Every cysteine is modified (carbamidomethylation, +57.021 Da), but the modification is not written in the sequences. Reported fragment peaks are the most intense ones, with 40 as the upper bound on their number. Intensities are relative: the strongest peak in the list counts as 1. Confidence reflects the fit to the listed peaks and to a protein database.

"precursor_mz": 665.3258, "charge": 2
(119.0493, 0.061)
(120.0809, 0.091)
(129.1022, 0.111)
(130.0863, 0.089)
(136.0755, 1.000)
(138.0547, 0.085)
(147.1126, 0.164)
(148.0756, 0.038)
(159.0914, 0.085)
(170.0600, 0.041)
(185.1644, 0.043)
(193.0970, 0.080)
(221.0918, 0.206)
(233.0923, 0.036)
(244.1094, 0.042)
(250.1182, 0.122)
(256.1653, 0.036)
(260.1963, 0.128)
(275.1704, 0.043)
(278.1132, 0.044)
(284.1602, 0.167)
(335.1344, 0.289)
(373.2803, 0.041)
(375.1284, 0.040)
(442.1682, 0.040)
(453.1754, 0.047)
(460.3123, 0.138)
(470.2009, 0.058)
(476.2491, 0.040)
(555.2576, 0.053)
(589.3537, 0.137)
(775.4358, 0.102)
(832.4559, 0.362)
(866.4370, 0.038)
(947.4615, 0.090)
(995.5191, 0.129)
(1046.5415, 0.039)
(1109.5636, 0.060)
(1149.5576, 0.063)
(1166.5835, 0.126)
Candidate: YGNYGWESILK
Est. probability: 99%
Mods: none | Formula: C63H88N14O18 | Calculated monoisotopic mass: 1328.6401 Da | Precursor mass error: -2.3 ppm | Intensity explained: 76% | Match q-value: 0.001 | Protein: Outer membrane protein (PBR_0332, D8DXY3) | Position in protein: 506-516 | Species: Segatella baroniae | Observed mass: 1328.637 Da
Assigned peaks: 129.10 (y1-18), 130.09 (y1-17), 136.08 (immonium Y), 147.11 (y1), 159.09 (immonium W), 193.10 (a2), 221.09 (b2), 244.11 (GW internal), 250.12 (NY-28 internal), 260.20 (y2), 278.11 (NY internal), 335.13 (b3), 373.28 (y3), 460.31 (y4), 589.35 (y5), 775.44 (y6), 832.46 (y7), 995.52 (y8), 1109.56 (y9), 1149.56 (y10-17), 1166.58 (y10)

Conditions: Organism: Segatella baroniae B14. Sample details: strain: B14; material: cells; medium: M2-B. The sample was digested using trypsin. Spectra were acquired by HCD fragmentation; the instrument was Q Exactive HF.